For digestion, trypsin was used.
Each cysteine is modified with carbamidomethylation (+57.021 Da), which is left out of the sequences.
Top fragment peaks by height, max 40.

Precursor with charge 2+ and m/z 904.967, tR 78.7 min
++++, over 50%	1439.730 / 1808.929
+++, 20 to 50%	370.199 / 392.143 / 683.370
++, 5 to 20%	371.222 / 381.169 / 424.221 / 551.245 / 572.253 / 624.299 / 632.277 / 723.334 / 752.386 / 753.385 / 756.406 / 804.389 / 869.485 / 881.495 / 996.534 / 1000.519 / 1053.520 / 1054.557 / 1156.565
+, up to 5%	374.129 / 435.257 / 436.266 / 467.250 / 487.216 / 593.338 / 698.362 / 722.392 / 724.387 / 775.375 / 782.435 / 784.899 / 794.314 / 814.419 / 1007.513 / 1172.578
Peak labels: 593.34 = y5, 756.41 = y6, 869.49 = y7, 1000.52 = y8, 1439.73 = y13, 752.39 = b8, 1053.52 = b11, 804.39 = y15-NH3^2, 1808.93 = prec
Proposed peptide: AIGQPVDAGMLYGTLFR [fairly high]
Modifications: none | Formula: C82H129N21O23S | Monoisotopic mass: 1807.9291 Da | Intensity explained: 48% | Bond coverage: 6 of 16 | Observed mass: 1807.919 Da | Residues whose order the peaks leave open: A1-Q4, P5-A8, G13-R17
Apparently also in the isolation window: EFDIFCDVVPDAPVGK (2+, m/z 904.42): 392.14 = b3, 683.37 = y7, 782.44 = y8, 996.53 = y10, 1156.57 = y11